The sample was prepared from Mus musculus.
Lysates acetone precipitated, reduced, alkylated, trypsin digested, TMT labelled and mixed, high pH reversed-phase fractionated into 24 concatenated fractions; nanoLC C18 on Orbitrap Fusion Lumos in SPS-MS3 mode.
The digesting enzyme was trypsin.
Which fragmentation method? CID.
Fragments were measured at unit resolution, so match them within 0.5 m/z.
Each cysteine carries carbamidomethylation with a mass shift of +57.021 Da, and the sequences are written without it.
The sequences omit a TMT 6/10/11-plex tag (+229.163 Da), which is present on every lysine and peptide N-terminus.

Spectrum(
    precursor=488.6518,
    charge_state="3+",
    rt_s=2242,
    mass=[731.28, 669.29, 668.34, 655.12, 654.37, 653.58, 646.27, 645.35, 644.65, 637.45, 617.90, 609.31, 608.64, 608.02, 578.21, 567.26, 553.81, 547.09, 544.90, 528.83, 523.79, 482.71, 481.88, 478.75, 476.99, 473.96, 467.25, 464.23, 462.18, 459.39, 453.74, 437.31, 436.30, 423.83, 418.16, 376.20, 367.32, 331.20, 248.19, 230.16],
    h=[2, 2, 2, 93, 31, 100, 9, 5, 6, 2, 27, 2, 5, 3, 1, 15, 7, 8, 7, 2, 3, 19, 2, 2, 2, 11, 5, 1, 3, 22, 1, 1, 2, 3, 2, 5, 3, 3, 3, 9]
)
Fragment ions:
376.20	y1 +K
367.32	y2^2 +K
423.83	y3^2 +I
459.39	y4^2 +A
523.79	y5^2 +E
567.26	y6^2 +S
331.20	b1 +T
547.09	b3 +SE
731.28	b5 +AI
544.90	b6^2 +K
482.71	p-H2O^3
Assignment: TSEAIKK
Estimated confidence: 98%
Alternatives: none
Modified residues: only the fixed ones | Chemical formula: C57[13C]12H121N12[15N]3O18 | Cleavages seen: 6 of 6 | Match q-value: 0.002 | Protein: Mitochondrial import inner membrane translocase subunit TIM44 (Timm44, O35857) | Residues: 114-120 | Protein's organism: Mus musculus | Precursor neutral mass: 1462.934 Da | Residues the ladder does not order: none